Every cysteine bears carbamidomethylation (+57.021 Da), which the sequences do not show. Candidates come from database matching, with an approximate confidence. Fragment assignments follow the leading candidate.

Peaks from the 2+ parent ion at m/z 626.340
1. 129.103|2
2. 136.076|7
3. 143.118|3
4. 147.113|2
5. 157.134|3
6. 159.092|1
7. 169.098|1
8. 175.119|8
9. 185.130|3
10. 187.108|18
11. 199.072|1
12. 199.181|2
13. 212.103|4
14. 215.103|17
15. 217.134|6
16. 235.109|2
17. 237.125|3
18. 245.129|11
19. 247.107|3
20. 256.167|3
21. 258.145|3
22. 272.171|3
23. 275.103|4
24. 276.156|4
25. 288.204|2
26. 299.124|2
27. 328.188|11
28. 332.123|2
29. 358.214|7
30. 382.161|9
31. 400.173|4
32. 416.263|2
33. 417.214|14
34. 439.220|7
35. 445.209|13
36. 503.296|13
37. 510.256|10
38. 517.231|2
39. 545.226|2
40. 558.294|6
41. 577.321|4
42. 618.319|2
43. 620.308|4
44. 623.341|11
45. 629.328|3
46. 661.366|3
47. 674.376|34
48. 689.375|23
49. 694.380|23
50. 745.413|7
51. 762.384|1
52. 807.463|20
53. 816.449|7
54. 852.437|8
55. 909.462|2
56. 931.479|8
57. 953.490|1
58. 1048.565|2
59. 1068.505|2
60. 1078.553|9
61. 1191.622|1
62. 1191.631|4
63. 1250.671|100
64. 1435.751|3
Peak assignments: y1 = 147.113, y2 = 276.156, y3 = 439.220, y4 = 510.256, y5 = 623.341, y6 = 694.380, y7 = 807.463, b2 = 275.103, b3 = 332.123, b4 = 445.209, b5 = 558.294, b6 = 629.328, y1-H2O = 129.103, y2-H2O = 258.145, a2 = 247.107, a4 = 417.214, int ALA = 256.167, Y immonium = 136.076
Assignment: [Gln->pyro-Glu]-QYGLLALAYEK (0.99)
Mods: cyclisation to pyroglutamate on the N-terminus | Elemental formula: C60H90N12O17 | Calculated monoisotopic mass: 1250.6547 Da | Matched intensity: 28% | Bond coverage: 9 of 10 | From protein: arginine--tRNA ligase (SMACR_08028, A0A8S8ZRE2) | Stretches of unproven order: Q1-Y2

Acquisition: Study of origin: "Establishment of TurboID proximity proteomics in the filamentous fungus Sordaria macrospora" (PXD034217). Material from Sordaria macrospora was analysed. Mycelium ground in liquid nitrogen, lysed, SDS-denatured; biotinylated proteins enriched on Strep-Tactin Sepharose, short SDS-PAGE, in-gel trypsin digest, C18 StageTips; nanoLC C18 50 cm, Q Exactive HF, HCD, label-free quantification (MaxQuant). Recorded for this sample: material: mycelium; medium: Sordaria Westergaard's medium with 50 nM biotin and 40 mg/L arginine; time: 4 days growth; treatment: biotin boost 10 µM, 30 min; extract: biotin affinity purification (Strep-Tactin). The digestion used trypsin. Mass spectrometer: Q Exactive HF. Fragment m/z values are singly charged equivalents where a charge could be assigned, and as recorded otherwise.